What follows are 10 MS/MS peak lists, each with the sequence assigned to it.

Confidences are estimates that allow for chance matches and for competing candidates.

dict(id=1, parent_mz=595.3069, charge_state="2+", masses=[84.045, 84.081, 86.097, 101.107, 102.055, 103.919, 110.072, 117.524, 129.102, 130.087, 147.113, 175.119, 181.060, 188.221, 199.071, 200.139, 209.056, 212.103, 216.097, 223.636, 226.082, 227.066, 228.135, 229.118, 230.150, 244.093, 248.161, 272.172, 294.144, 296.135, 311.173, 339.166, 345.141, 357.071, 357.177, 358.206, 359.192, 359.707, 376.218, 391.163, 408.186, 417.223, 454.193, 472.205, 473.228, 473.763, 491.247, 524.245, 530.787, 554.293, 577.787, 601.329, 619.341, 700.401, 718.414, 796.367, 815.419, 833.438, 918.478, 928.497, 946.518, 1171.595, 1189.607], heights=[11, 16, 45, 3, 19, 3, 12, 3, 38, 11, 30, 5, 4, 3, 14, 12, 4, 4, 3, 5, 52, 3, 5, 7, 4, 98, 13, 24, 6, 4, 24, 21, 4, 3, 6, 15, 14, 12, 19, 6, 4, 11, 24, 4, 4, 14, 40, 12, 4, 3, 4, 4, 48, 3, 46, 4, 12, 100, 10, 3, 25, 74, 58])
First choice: ENIDVKDQTK
Posterior probability: 0.99
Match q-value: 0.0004
From protein: Enolase (BJF96_g7533, A0A2J8FR21)
Location: 80-89
Fragment matches: 84.045 is Imm-E-18 | 84.081 is Imm-K-17 | 86.097 is Imm-L/I | 101.107 is Imm-K | 102.055 is a1 | 129.102 is y1-18 | 130.087 is y1-17 | 147.113 is y1 | 200.139 is int NI-28 | 216.097 is a2 | 226.082 is b2-18 | 227.066 is b2-17 | 228.135 is int NI | 229.118 is int ID | 230.150 is y2-18 | 244.093 is b2 | 248.161 is y2 | 339.166 is b3-18 | 345.141 is int DQT | 357.177 is b3 | 358.206 is y3-18 | 359.192 is y3-17 | 359.707 is y6^2 | 376.218 is y3 | 417.223 is y7^2 | 454.193 is b4-18 | 472.205 is b4 | 473.763 is y8^2 | 491.247 is y4 | 530.787 is y9^2 | 601.329 is y5-18 | 619.341 is y5 | 700.401 is y6-18 | 718.414 is y6 | 815.419 is y7-18 | 833.438 is y7 | 946.518 is y8 | 1189.607 is precursor

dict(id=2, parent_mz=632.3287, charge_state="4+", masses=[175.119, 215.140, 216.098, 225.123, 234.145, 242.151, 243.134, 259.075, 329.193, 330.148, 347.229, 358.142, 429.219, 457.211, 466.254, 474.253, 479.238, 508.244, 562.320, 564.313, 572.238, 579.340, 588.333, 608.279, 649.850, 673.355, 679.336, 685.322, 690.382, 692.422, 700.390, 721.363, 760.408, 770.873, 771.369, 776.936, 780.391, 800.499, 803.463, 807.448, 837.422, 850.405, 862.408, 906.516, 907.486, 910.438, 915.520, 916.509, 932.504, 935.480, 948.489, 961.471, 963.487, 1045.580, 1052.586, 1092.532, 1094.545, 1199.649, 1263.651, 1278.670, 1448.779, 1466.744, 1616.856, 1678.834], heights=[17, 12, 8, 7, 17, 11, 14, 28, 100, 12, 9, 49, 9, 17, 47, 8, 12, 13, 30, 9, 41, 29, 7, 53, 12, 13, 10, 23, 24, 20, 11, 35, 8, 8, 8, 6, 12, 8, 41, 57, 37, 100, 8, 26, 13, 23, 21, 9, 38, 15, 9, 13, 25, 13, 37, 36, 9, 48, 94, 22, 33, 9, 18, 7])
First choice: (-17.03)-QKQQAASANPAGLALDAAHAVAFHR
Posterior probability: 0.90
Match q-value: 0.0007
From protein: Cytochrome b-c1 complex subunit 2, mitochondrial (BJF96_g4910, A0A2J8D2Q4)
Location: 159-183
Fragment matches: 175.119 is y1 | 700.390 is y6 | 760.408 is y15^2 | 910.438 is b9 | 1094.545 is y10 | 1263.651 is precursor^2 | 1278.670 is y12 | 1448.779 is y14 | 1616.856 is y16

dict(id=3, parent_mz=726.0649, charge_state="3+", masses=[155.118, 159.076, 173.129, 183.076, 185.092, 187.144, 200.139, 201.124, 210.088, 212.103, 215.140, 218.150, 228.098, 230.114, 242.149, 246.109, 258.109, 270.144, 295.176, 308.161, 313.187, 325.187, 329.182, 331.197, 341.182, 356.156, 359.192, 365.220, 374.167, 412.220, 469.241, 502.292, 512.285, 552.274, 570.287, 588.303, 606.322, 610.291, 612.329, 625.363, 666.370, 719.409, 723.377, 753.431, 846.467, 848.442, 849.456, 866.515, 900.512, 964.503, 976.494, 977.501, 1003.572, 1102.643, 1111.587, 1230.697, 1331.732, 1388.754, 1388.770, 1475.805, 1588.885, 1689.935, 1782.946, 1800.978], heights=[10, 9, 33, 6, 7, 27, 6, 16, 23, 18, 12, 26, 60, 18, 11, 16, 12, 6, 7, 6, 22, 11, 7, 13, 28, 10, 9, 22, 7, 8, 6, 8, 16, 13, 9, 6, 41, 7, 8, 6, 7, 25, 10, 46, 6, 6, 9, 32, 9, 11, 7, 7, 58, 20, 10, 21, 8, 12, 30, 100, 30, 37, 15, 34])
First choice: ASSIQTISGTGAVHLGALFFAK
Posterior probability: 0.99
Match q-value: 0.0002
Fragment matches: 159.076 is b2 | 187.144 is int TI-28 | 200.139 is y2-18 | 201.124 is y2-17 | 212.103 is int QT-18 | 215.140 is int TI | 218.150 is y2 | 228.098 is b3-18 | 230.114 is int QT | 242.149 is int IQ | 246.109 is b3 | 313.187 is y5^2 | 329.182 is int SIQ | 331.197 is a4 | 341.182 is b4-18 | 359.192 is b4 | 365.220 is y3 | 469.241 is b5-18 | 502.292 is y9^2 | 512.285 is y4 | 570.287 is b6-18 | 588.303 is b6 | 625.363 is y5 | 666.370 is y13^2 | 753.431 is y7 | 866.515 is y8 | 1003.572 is y9 | 1102.643 is y10 | 1230.697 is y12 | 1331.732 is y13 | 1388.770 is y14 | 1475.805 is y15 | 1588.885 is y16 | 1689.935 is y17 | 1800.978 is y18-17

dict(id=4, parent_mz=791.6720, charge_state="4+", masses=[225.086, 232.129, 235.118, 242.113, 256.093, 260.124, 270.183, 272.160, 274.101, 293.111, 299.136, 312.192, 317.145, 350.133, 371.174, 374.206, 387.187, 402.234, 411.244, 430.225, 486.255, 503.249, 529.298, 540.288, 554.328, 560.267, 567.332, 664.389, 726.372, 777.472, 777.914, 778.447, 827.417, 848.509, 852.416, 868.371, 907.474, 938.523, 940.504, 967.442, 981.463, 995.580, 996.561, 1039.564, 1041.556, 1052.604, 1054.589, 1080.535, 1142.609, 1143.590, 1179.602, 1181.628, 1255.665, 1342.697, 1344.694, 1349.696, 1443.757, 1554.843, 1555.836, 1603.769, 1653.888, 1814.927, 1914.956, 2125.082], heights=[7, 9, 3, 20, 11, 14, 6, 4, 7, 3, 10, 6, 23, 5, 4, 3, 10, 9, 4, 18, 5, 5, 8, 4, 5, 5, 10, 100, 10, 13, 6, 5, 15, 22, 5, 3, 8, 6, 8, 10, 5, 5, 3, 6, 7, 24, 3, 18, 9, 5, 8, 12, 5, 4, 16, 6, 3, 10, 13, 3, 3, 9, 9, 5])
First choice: DSALVKPINTPITPLC(+57.02)TSLTTLTWEHVR
Posterior probability: 0.99
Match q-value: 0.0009
Fragment matches: 256.093 is b3-18 | 272.160 is int SAL | 274.101 is b3 | 312.192 is int TPI | 371.174 is int PLC(+57.02) | 387.187 is b4 | 411.244 is y3 | 486.255 is b5 | 540.288 is y4 | 726.372 is y5 | 827.417 is y6 | 907.474 is y15^2 | 938.523 is b9 | 940.504 is y7 | 1039.564 is b10 | 1041.556 is y8 | 1142.609 is y9 | 1255.665 is y10 | 1342.697 is y11 | 1443.757 is y12 | 1603.769 is y13 | 1914.956 is y16 | 2125.082 is y18

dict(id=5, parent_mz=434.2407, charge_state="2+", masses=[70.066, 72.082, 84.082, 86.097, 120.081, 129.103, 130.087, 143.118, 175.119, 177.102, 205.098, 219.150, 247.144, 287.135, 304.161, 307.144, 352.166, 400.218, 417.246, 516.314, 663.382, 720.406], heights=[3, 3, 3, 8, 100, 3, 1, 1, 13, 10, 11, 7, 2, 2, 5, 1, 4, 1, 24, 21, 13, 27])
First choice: FGFVLER
Posterior probability: 0.99
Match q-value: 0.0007
Fragment matches: 72.082 is Imm-V | 86.097 is Imm-L/I | 120.081 is Imm-F | 175.119 is y1 | 177.102 is a2 | 205.098 is b2 | 219.150 is int FV-28 | 247.144 is int FV | 287.135 is y2-17 | 304.161 is y2 | 352.166 is b3 | 400.218 is y3-17 | 417.246 is y3 | 516.314 is y4 | 663.382 is y5 | 720.406 is y6

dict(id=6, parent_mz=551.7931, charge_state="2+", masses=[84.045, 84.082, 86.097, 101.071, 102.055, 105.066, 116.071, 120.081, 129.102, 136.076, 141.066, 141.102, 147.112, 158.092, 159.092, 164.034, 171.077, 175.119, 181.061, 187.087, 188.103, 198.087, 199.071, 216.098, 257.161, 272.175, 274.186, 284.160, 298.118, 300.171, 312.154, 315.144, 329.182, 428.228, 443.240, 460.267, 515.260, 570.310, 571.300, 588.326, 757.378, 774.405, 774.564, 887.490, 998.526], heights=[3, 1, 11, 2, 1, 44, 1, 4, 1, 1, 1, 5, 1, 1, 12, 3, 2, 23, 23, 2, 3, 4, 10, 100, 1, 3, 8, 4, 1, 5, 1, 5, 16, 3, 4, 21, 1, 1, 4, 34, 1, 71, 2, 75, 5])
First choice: SQLWQWVR
Posterior probability: 0.99
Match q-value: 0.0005
Fragment matches: 84.045 is Imm-Q-17 | 86.097 is Imm-L/I | 101.071 is Imm-Q | 158.092 is y1-17 | 159.092 is Imm-W | 175.119 is y1 | 188.103 is a2 | 198.087 is b2-18 | 199.071 is b2-17 | 216.098 is b2 | 257.161 is y2-17 | 272.175 is int LW-28 | 274.186 is y2 | 300.171 is int LW | 312.154 is b3-17 | 315.144 is int WQ | 329.182 is b3 | 428.228 is int QLW | 443.240 is y3-17 | 460.267 is y3 | 515.260 is b4 | 571.300 is y4-17 | 588.326 is y4 | 757.378 is y5-17 | 774.405 is y5 | 887.490 is y6 | 998.526 is y7-17

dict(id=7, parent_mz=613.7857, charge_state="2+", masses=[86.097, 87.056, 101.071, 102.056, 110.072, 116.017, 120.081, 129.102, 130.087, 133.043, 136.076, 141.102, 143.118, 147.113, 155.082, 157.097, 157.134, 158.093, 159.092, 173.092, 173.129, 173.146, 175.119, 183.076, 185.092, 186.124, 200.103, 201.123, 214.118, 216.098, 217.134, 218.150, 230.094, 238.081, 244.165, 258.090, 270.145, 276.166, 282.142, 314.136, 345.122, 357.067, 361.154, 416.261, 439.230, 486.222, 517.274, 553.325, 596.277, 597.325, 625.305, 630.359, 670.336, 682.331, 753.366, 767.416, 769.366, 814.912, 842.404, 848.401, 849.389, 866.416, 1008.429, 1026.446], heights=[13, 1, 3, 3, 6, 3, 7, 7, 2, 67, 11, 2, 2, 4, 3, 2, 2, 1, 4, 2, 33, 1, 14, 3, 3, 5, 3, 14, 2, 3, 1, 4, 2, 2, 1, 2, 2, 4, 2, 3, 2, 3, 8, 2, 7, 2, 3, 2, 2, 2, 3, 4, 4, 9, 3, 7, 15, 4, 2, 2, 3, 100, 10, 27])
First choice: SLC(+57.02)PSGWYTR
Posterior probability: 0.99
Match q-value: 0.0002
Fragment matches: 86.097 is Imm-L/I | 133.043 is Imm-C(cam) | 136.076 is Imm-Y | 157.097 is int PS-28 | 158.093 is y1-17 | 159.092 is Imm-W | 173.129 is a2 | 175.119 is y1 | 185.092 is int PS | 201.123 is b2 | 230.094 is int C(+57.02)P-28 | 258.090 is int C(+57.02)P | 276.166 is y2 | 345.122 is int C(+57.02)PS | 361.154 is b3 | 439.230 is y3 | 625.305 is y4 | 682.331 is y5 | 769.366 is y6 | 848.401 is y7-18 | 849.389 is y7-17 | 866.416 is y7 | 1008.429 is y8-18 | 1026.446 is y8

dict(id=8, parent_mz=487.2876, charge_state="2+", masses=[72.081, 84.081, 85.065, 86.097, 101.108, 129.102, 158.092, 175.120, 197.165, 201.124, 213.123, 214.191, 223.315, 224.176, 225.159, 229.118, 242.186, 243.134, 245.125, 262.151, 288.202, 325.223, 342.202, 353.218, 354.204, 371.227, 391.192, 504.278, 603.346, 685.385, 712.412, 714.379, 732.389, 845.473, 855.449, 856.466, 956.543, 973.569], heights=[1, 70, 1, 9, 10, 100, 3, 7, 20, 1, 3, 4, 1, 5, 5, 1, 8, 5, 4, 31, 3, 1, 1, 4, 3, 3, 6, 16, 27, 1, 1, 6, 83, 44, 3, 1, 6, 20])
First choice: KIEVLESR
Posterior probability: 0.99
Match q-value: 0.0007
Fragment matches: 72.081 is Imm-V | 84.081 is Imm-K-17 | 86.097 is Imm-L/I | 101.108 is a1 | 158.092 is y1-17 | 175.120 is y1 | 201.124 is int EV-28 | 214.191 is a2 | 224.176 is b2-18 | 225.159 is b2-17 | 229.118 is int EV | 242.186 is b2 | 243.134 is int IE | 245.125 is y2-17 | 262.151 is y2 | 342.202 is int IEV | 353.218 is b3-18 | 354.204 is b3-17 | 371.227 is b3 | 391.192 is y3 | 504.278 is y4 | 603.346 is y5 | 714.379 is y6-18 | 732.389 is y6 | 845.473 is y7 | 973.569 is precursor

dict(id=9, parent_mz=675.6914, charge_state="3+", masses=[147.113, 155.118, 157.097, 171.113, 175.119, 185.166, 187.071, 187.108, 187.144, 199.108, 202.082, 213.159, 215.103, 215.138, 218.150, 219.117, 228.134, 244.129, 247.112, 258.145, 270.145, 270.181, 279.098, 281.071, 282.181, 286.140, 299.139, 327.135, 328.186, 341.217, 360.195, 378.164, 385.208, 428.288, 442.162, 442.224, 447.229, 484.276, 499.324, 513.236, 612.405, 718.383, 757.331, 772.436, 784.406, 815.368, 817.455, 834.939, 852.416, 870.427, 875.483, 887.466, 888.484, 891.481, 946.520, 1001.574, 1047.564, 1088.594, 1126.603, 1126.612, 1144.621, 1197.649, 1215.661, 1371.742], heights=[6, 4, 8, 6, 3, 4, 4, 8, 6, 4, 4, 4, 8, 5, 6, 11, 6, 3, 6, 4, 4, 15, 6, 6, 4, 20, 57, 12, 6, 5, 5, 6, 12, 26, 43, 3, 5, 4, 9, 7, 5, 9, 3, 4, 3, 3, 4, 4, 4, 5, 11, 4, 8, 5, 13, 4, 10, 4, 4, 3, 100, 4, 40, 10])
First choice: YYDVLGVAPTATEQELKK
Posterior probability: 0.99
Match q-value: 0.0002
From protein: Mitochondrial protein import protein MAS5 (BJF96_g2164, A0A2J8DVJ7)
Location: 7-24
Fragment matches: 147.113 is y1 | 157.097 is int GV | 171.113 is int LG | 185.166 is int VL-28 | 187.108 is int DV-28 | 199.108 is int PT | 213.159 is int VL | 215.103 is int DV | 228.134 is int GVA | 270.145 is int APT | 270.181 is int VLG | 279.098 is int YD | 299.139 is a2 | 327.135 is b2 | 328.186 is int DVL | 341.217 is int LGVA | 378.164 is int YDV | 385.208 is int DVLG | 442.162 is b3 | 499.324 is y4-18 | 875.483 is y7 | 946.520 is y8 | 1047.564 is y9 | 1126.612 is y10-18 | 1144.621 is y10 | 1197.649 is y11-18 | 1215.661 is y11 | 1371.742 is y13

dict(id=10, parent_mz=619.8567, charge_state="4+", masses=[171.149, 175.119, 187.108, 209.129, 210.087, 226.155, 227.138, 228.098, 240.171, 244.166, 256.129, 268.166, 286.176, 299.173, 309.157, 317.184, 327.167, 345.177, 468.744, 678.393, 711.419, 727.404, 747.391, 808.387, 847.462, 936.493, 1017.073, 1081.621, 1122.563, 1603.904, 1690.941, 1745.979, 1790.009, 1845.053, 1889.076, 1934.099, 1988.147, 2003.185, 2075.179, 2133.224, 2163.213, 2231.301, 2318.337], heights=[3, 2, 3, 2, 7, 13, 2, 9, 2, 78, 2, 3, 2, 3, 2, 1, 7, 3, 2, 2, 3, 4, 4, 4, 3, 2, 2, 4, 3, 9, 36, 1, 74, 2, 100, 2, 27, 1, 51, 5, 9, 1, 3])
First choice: ASSVVVSGTPIRRPWGQILLDPK
Posterior probability: 0.90
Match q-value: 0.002
Fragment matches: 187.108 is int SV | 226.155 is y2-18 | 227.138 is y2-17 | 228.098 is b3-18 | 244.166 is y2 | 256.129 is int GTP | 268.166 is int SVV-18 | 286.176 is int SVV | 299.173 is int GQI | 317.184 is a4 | 327.167 is b4-18 | 345.177 is b4 | 678.393 is y18^3 | 711.419 is y19^3 | 1934.099 is y17 | 2231.301 is y20 | 2318.337 is y21

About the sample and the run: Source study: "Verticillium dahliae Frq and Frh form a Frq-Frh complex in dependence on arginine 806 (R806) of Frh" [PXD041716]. Sample from Verticillium dahliae JR2. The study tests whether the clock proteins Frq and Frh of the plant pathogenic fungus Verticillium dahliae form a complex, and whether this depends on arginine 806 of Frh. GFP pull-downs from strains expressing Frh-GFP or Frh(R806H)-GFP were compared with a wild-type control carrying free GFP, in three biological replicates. The digest was prepared with trypsin. Acquisition instrument: Q Exactive HF. Fragments with a clear isotope pattern were recalculated as singly charged ions.